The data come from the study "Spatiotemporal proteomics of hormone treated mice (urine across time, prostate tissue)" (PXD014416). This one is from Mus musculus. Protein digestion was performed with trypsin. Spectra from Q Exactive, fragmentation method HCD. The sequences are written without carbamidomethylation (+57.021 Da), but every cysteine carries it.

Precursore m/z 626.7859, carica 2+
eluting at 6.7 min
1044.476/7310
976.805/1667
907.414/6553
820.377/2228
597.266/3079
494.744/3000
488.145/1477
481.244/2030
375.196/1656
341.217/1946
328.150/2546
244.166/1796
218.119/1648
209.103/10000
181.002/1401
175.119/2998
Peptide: HAHSQSTEAER, 0.99
PTMs: none | Chemical formula: C49H77N19O20 | Calculated mass: 1251.5592 Da | Mass error: -1.6 ppm | Bonds covered: 5 of 10 | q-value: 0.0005 | Protein: Laminin subunit beta-2 (Lamb2, Q61292) | Protein positions: 1336-1346 | Precursor neutral mass: 1251.557 Da | Stretches of unproven order: H1-A2, Q5-E8, A9-E10
Fragment matches: 175.119: y1; 375.196: y3; 820.377: y7; 907.414: y8; 1044.476: y9; 209.103: b2; 328.150: b3-H2O